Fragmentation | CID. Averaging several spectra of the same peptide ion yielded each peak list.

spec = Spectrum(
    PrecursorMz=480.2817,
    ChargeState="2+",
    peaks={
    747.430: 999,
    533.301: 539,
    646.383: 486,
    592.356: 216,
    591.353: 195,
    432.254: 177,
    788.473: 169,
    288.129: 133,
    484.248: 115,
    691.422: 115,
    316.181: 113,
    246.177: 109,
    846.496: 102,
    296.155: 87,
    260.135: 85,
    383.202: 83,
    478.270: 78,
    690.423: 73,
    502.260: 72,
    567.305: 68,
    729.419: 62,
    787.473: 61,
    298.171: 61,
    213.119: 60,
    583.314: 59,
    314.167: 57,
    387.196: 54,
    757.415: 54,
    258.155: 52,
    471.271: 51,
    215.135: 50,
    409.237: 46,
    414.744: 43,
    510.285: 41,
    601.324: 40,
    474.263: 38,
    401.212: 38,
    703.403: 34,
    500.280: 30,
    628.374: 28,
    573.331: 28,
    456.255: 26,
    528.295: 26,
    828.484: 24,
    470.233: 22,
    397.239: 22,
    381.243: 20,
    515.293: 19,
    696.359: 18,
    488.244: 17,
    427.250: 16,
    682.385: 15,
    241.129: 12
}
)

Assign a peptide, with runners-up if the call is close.
  (ac)-AVTITWVK | 99%

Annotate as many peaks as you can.
213.119 (b2), 215.135 (internal-TI), 246.177 (y2), 260.135 (internal-TW-CO), 288.129 (internal-TW), 296.155 (b3-H2O), 298.171 (internal-TIT-H2O), 314.167 (b3), 316.181 (internal-TIT), 383.202 (internal-ITW-H2O), 387.196 (internal-TWV), 401.212 (internal-ITW), 409.237 (b4-H2O), 414.744 (y7-H2O^2+), 427.250 (b4), 432.254 (y3), 471.271 (prec-H2O^2+), 500.280 (internal-ITWV), 502.260 (internal-TITW), 510.285 (b5-H2O), 515.293 (y4-H2O), 528.295 (b5), 533.301 (y4), 628.374 (y5-H2O), 646.383 (y5), 696.359 (b6-H2O), 729.419 (y6-H2O), 747.430 (y6), 828.484 (y7-H2O), 846.496 (y7)

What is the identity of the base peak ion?
It is y6 at m/z 747.430: the last 6 residues (TITWVK), charge 1+.

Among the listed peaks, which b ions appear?
b2, b3, b4 and b5.

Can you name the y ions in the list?
y2, y3, y4, y5, y6 and y7.